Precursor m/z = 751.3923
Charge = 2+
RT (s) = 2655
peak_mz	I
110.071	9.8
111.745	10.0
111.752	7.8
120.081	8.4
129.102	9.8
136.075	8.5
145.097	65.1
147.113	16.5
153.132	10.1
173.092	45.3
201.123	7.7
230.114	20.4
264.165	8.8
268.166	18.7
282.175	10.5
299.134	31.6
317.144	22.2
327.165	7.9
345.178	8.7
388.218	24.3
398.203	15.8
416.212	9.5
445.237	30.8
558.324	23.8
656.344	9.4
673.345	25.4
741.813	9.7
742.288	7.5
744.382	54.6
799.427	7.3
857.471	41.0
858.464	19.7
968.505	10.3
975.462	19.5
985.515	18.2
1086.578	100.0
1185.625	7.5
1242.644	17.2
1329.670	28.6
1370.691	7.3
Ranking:
1. TASGVTQLADIYEK[+6.0201], confident, 99%
Modified residues: a heavy SILAC label on K14
Elemental formula: C59[13C]6H106N16O24
Share of listed intensity explained: 77%
Cleavages seen: 12 of 13
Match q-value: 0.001
Source protein: Voltage-dependent calcium channel subunit alpha-2/delta-1 (Cacna2d1, O08532)
Position in protein: 50-63
Taxon: Mus musculus
Observed mass: 1500.770 Da
Peaks accounted for:
m/z 153.13: y1
m/z 282.18: y2
m/z 445.24: y3
m/z 558.32: y4
m/z 673.35: y5
m/z 744.38: y6
m/z 857.47: y7
m/z 985.52: y8
m/z 1086.58: y9
m/z 1185.63: y10
m/z 1242.64: y11
m/z 173.09: b2
m/z 317.14: b4
m/z 416.21: b5
m/z 264.17: y2-H2O
m/z 968.51: y8-NH3
m/z 656.34: y12-H2O++
m/z 299.13: b4-H2O
m/z 398.20: b5-H2O
m/z 145.10: a2
m/z 388.22: a5
m/z 201.12: internal VT
m/z 230.11: internal TQ
m/z 345.18: internal SGVT
m/z 136.08: immonium Y

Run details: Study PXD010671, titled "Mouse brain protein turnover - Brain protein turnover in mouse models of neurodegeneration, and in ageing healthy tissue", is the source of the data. The sample material stems from Mus musculus. Sample conditions: medium: heavy lysine (13C6-lysine) diet. Proteins were digested with trypsin. The mass spectrometer used was Q Exactive, with HCD as the fragmentation method.